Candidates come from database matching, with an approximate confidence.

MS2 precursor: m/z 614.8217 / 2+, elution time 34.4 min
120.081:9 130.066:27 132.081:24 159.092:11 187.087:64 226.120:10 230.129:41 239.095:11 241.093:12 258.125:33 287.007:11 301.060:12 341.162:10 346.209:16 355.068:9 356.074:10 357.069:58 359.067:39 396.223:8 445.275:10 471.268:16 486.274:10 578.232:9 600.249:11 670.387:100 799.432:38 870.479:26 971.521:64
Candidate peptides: {"AWTAEPQVAGAK": 0.99}
Modified residues: none | Theoretical neutral mass: 1227.6248 Da | Precursor error: +3.3 ppm | Share of listed intensity explained: 52% | Bonds covered: 6 of 11 | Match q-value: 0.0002 | Protein: Bifunctional protein PutA (BruAb2_0509, Q578K6) | Location: 567-578 | Measured neutral mass: 1227.629 Da | Order not fixed by the main ion series: A1-W2, P6-Q7, A9-K12
Peaks accounted for: {"y4": 346.209, "y5": 445.275, "y7": 670.387, "y8": 799.432, "y9": 870.479, "y10": 971.521, "b2": 258.125, "b3-H2O": 341.162, "a2": 230.129, "int(PQ)": 226.120, "int(PQVA)": 396.223, "immonium W": 159.092}

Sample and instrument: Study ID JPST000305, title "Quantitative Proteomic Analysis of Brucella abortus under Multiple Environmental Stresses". Sampled organism(s): Brucella abortus. Brucella abortus was exposed for 3 h to seven single stresses (serum, nutrient starvation, acid/heat/salt/osmotic, peroxide/nitric oxide, oxygen deficiency, iron limitation, polymyxin B) and a combined multi-stress, then compared with a control grown in tryptic soy broth. Label-free proteomics quantified the proteome changes, with two biological and two technical replicates per condition. Recorded for this sample: strain: 104-M; material: cells. Digestion of the proteins employed trypsin. MS instrument: Q Exactive.